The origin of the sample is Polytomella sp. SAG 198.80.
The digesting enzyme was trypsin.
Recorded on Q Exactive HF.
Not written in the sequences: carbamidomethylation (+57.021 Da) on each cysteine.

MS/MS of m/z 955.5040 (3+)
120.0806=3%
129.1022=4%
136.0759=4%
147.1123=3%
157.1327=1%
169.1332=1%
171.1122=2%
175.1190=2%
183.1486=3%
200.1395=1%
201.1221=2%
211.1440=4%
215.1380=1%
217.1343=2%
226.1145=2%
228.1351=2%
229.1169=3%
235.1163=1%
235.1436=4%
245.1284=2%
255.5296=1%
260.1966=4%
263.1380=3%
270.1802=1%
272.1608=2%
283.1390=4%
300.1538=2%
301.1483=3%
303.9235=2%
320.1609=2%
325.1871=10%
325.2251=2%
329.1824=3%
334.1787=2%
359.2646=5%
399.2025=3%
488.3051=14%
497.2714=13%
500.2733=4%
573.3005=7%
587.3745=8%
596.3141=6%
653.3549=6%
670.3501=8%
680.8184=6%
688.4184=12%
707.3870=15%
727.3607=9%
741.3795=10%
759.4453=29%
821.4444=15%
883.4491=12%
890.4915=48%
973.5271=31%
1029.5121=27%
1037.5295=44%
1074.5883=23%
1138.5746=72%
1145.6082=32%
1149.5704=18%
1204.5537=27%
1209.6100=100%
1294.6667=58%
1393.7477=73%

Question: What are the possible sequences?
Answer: GDKPVPINPFTAGVYVATM[+15.9949]MATVEVLK
P(correct): 90%
Not ruled out: GDKPVPINPFTAGVYVATMM[+15.9949]ATVEVLK, probability 5%
Too few site-determining ions to place the modification firmly.

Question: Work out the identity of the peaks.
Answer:
147.1123: y1
260.1966: y2
359.2646: y3
488.3051: y4
587.3745: y5
688.4184: y6
759.4453: y7
890.4915: y8
1037.5295: y9
1138.5746: y10
1209.6100: y11
301.1483: b3
497.2714: b5
821.4444: b8
1294.6667: b13
1393.7477: b14
129.1022: y1-H2O
973.5271: y9-CH4SO
1145.6082: y11-CH4SO
596.3141: y11-H2O²⁺
727.3607: y13-H2O²⁺
283.1390: b3-H2O
1149.5704: b11-NH3
171.1122: int. VA
183.1486: int. PI-CO
201.1221: int. TV
211.1440: int. PI
229.1169: int. VE
235.1436: int. VY-CO
245.1284: int. PF
263.1380: int. VY
272.1608: int. VAT
320.1609: int. FTA
325.1871: int. PIN
329.1824: int. TAGV
573.3005: int. PFTAGV
670.3501: int. PINPFT
120.0806: immonium F
136.0759: immonium Y

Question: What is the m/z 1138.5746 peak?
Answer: What appears at m/z 1138.5746 is y10, namely the last 10 residues (TMMATVEVLK), charge 1+.